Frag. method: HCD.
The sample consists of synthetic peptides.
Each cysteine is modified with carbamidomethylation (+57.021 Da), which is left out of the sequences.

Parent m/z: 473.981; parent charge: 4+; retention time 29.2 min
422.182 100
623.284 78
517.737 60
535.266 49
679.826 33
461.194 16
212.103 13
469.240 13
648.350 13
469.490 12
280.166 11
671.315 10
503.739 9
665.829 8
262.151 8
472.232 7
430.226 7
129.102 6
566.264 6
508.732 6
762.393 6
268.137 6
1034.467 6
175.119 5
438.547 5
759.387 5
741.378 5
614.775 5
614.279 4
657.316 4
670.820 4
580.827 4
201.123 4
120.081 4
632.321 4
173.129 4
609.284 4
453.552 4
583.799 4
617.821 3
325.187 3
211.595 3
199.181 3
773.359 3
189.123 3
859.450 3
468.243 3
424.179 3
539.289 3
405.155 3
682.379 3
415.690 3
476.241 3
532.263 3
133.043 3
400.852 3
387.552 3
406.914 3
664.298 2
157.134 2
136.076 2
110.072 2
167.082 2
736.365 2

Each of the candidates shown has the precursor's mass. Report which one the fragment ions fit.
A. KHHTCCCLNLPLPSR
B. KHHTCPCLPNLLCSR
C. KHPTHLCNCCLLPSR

B fits best.

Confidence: almost certain
Annotation: {"422.182": "y_3", "623.284": "b_10(2+)", "517.737": "b_8(2+)", "535.266": "y_4", "679.826": "b_11(2+)", "461.194": "b_7(2+)", "212.103": "int PN", "648.350": "y_5", "671.315": "b_11-NH3(2+)", "262.151": "y_2", "430.226": "y_7(2+)", "566.264": "b_9(2+)", "508.732": "b_8-H2O(2+)", "762.393": "y_6", "268.137": "y_4(2+)", "1034.467": "b_8", "175.119": "y_1", "614.775": "b_10-NH3(2+)", "614.279": "b_10-H2O(2+)", "670.820": "b_11-H2O(2+)", "453.552": "b_11(3+)", "325.187": "int LPN", "211.595": "y_3(2+)", "859.450": "y_7", "405.155": "y_3-NH3", "133.043": "immonium C(cam)", "664.298": "b_5", "110.072": "immonium H", "736.365": "b_12(2+)"}